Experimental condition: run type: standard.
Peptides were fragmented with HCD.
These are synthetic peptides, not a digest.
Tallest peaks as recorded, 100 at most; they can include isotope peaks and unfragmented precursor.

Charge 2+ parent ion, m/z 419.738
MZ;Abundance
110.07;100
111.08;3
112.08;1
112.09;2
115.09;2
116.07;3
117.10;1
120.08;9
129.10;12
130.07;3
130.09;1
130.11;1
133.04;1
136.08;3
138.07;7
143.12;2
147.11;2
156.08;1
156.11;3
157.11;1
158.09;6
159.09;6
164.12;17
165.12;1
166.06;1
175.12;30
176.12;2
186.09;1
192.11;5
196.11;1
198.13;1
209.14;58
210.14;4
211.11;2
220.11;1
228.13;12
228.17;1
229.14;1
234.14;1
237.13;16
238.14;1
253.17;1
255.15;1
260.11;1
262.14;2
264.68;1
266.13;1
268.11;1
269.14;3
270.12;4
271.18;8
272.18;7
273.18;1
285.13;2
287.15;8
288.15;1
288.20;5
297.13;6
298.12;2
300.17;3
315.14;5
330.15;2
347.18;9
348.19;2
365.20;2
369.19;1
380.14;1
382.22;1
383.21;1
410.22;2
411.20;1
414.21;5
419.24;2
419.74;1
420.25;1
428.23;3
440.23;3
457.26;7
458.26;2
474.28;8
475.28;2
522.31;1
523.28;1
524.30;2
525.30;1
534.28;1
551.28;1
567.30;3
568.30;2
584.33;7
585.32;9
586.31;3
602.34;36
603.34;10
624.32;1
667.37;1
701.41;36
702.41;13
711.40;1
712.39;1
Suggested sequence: HVQWLR
Probability: 0.99
PTMs: none | Monoisotopic mass: 837.4610 Da | Share of listed intensity explained: 76% | Bonds covered: 5 of 5 | Order taken from the database: none
Identified fragments: 175.12 = y1+ +R; 288.20 = y2+ +L; 474.28 = y3+ +W; 602.34 = y4+ +Q; 701.41 = y5+ +V; 237.13 = b2+ +HV; 365.20 = b3+ +Q; 551.28 = b4+ +W; 157.11 = y1-H2O+; 158.09 = y1-NH3+; 271.18 = y2-NH3+; 457.26 = y3-NH3+; 584.33 = y4-H2O+; 585.32 = y4-NH3+; 347.18 = b3-H2O+; 209.14 = a2+; 523.28 = a4+; 419.74 = p++; 228.13 = internal VQ; 272.18 = internal WL-CO; 287.15 = internal QW-CO; 300.17 = internal WL; 315.14 = internal QW; 414.21 = internal VQW; 428.23 = internal QWL; 110.07 = immonium H; 112.09 = immonium R-NH3; 159.09 = immonium W; 111.08 = immonium H isotope; 176.12 = y1+ isotope; 210.14 = a2+ isotope; 229.14 = internal VQ isotope; 238.14 = b2+ isotope; 273.18 = internal WL-CO isotope; 288.15 = internal QW-CO isotope; 348.19 = b3-H2O+ isotope; 458.26 = y3-NH3+ isotope; 475.28 = y3+ isotope; 603.34 = y4+ isotope; 702.41 = y5+ isotope